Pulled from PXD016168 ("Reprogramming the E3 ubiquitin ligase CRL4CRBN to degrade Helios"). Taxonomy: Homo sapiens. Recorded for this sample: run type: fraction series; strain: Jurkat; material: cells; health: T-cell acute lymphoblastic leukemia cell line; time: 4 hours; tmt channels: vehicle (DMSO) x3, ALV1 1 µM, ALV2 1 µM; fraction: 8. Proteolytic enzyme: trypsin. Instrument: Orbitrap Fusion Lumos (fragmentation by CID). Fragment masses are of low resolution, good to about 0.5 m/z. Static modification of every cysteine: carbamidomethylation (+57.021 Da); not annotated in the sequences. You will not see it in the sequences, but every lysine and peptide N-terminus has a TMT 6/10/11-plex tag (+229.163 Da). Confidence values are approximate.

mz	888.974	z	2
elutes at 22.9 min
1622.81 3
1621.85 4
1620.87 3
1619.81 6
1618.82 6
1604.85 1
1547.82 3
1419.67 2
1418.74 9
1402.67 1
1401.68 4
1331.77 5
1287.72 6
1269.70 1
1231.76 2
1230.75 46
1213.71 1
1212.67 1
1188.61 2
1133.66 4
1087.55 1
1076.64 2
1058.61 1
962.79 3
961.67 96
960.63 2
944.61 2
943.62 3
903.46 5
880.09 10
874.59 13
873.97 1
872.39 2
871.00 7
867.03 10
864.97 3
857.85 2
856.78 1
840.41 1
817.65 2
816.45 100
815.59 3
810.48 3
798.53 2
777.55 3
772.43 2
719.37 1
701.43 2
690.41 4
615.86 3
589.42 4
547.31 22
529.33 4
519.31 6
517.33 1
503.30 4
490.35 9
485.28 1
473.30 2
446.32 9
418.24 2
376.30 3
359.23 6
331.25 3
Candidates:
1. ESTPGDSPSTVNK [99%]
Molecular formula: C69[13C]8H127N17[15N]2O28
Protein: Ubiquitin-associated protein 2 (UBAP2, Q5T6F2)
Position in protein: 467-479
Protein's organism: Homo sapiens
Peak identities:
376.30  y(1)
490.35  y(2)
589.42  y(3)
690.41  y(4)
777.55  y(5)
874.59  y(6)
961.67  y(7)
1076.64  y(8)
1133.66  y(9)
1230.75  y(10)
615.86  y(10)^2+
1331.77  y(11)
1418.74  y(12)
359.23  b(1)
446.32  b(2)
547.31  b(3)
701.43  b(5)
816.45  b(6)
903.46  b(7)
1087.55  b(9)
1188.61  b(10)
1287.72  b(11)
1401.68  b(12)
943.62  y(7)-H2O
1058.61  y(8)-H2O
1212.67  y(10)-H2O
529.33  b(3)-H2O
1269.70  b(11)-H2O
331.25  a(1)
418.24  a(2)
519.31  a(3)
880.09  p-H2O^2+
962.79  y(7) isotope
1231.76  y(10) isotope
1402.67  b(12) isotope
1419.67  y(12) isotope